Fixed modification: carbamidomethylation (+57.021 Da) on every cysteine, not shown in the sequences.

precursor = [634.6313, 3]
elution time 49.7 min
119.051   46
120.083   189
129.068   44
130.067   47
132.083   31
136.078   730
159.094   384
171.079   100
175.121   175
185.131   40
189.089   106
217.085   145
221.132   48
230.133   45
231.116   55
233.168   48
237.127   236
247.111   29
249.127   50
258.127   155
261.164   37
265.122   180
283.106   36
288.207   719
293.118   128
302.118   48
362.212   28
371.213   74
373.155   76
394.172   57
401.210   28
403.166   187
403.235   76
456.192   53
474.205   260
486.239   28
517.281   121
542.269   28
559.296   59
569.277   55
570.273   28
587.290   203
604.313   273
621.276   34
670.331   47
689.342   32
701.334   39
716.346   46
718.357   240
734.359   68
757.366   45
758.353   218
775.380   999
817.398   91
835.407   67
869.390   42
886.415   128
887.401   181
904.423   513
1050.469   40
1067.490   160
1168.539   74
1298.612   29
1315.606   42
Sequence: TDWALFTYEGNSNDIR
Match confidence: 99%
PTMs: none | Chemical formula: C84H120N22O29 | Theoretical neutral mass: 1900.8592 Da | Matched intensity: 93% | Backbone bonds with an ion: 14 of 15 | From protein: Drebrin-like protein (DBNL, Q9UJU6) | Species: Homo sapiens | Measured neutral mass: 1900.872 Da | Order taken from the database: T1-D2
Assigned peaks:
* 175.121 = y1
* 288.207 = y2
* 403.235 = y3
* 517.281 = y4
* 604.313 = y5
* 718.357 = y6
* 775.380 = y7
* 904.423 = y8
* 1067.490 = y9
* 1168.539 = y10
* 1315.606 = y11
* 217.085 = b2
* 403.166 = b3
* 474.205 = b4
* 587.290 = b5
* 734.359 = b6
* 835.407 = b7
* 701.334 = y6-NH3
* 757.366 = y7-H2O
* 758.353 = y7-NH3
* 886.415 = y8-H2O
* 887.401 = y8-NH3
* 1050.469 = y9-NH3
* 456.192 = b4-H2O
* 569.277 = b5-H2O
* 716.346 = b6-H2O
* 817.398 = b7-H2O
* 189.089 = a2
* 559.296 = a5
* 185.131 = int. AL
* 221.132 = int. FT-CO
* 230.133 = int. WA-CO
* 231.116 = int. FT-H2O
* 233.168 = int. LF-CO
* 237.127 = int. TY-CO
* 247.111 = int. TY-H2O
* 249.127 = int. FT
* 258.127 = int. WA
* 261.164 = int. LF
* 265.122 = int. TY
* 293.118 = int. YE
* 302.118 = int. DW
* 362.212 = int. LFT
* 371.213 = int. WAL
* 373.155 = int. DWA
* 486.239 = int. DWAL
* 120.083 = Imm-F
* 136.078 = Imm-Y
* 159.094 = Imm-W

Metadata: Organism(s): Homo sapiens. Fragmentation used: HCD.